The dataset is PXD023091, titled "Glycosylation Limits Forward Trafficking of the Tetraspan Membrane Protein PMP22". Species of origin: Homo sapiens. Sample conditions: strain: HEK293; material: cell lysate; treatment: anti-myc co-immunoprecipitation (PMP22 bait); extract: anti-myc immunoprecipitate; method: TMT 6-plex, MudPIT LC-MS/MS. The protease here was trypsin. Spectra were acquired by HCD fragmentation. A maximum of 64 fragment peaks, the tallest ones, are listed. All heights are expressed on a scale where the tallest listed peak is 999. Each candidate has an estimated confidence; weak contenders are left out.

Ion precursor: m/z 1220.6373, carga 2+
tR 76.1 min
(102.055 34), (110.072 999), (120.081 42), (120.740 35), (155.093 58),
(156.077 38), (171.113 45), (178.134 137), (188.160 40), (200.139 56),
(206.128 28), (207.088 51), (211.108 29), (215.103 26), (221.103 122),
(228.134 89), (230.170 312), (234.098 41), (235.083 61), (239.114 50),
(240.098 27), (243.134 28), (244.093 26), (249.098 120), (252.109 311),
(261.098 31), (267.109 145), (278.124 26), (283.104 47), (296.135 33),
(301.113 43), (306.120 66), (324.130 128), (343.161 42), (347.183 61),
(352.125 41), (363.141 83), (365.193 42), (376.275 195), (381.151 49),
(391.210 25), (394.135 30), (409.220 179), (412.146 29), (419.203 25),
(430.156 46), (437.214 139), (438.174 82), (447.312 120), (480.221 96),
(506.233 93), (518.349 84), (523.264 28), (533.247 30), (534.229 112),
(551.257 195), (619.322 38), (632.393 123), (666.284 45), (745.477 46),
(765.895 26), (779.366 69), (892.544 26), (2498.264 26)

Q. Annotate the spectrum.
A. {"376.275": "y1 +K(tmt)", "447.312": "y2 +A", "518.349": "y3 +A", "632.393": "y4 +N", "745.477": "y5 +I", "892.544": "y6 +F", "171.113": "b2 +LG", "437.214": "b4 +EH", "551.257": "b5 +N", "779.366": "b7 +ID", "419.203": "b4-H2O", "533.247": "b5-H2O", "534.229": "b5-NH3", "409.220": "a4", "523.264": "a5", "200.139": "internal NI-CO", "215.103": "internal DV", "228.134": "internal NI", "239.114": "internal EH-CO", "243.134": "internal LE", "244.093": "internal NE", "249.098": "internal EH-H2O", "252.109": "internal HN", "267.109": "internal EH", "283.104": "internal EGN-H2O", "301.113": "internal EGN", "306.120": "internal GEH-H2O", "324.130": "internal GEH", "343.161": "internal NID", "363.141": "internal EHN-H2O", "365.193": "internal HNI", "381.151": "internal EHN", "430.156": "internal EGNE", "438.174": "internal GEHN", "480.221": "internal HNID", "102.055": "imm. E", "110.072": "imm. H", "120.081": "imm. F", "230.170": "tag ion"}

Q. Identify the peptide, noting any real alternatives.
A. LGEHNIDVLEGNEQFINAAK(tmt), probability 0.99

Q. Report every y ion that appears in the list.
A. y1, y2, y3, y4, y5 and y6.

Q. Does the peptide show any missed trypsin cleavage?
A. It has none.

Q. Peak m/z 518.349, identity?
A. You are looking at y3 at m/z 518.349, which corresponds to the last 3 residues (AAK), charge 1+.